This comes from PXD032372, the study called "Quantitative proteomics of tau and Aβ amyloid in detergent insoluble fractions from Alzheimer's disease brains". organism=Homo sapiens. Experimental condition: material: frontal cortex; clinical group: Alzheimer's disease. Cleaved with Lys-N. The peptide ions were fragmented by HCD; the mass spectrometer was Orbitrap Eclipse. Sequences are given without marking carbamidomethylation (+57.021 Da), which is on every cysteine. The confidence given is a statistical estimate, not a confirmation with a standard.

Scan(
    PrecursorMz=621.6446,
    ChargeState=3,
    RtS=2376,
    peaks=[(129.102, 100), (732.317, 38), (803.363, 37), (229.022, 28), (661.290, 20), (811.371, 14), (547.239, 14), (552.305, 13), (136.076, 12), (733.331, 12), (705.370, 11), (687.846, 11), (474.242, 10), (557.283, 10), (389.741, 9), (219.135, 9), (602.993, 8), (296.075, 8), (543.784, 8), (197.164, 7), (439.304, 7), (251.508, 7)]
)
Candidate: KIGFEEKDIAANEENR
Conf.: 0.90
Formula: C79H127N23O29
Calculated mass: 1861.9170 Da
Precursor error: -2.7 ppm
Explained intensity: 34%
Backbone bonds with an ion: 6 of 15
Order not fixed by the main ion series: K1-I2, G3-D8, E13-R16
Fragment ions: y4+ 547.239 | y5+ 661.290 | y6+ 732.317 | y7+ 803.363 | y14++ 811.371 | b8++ 474.242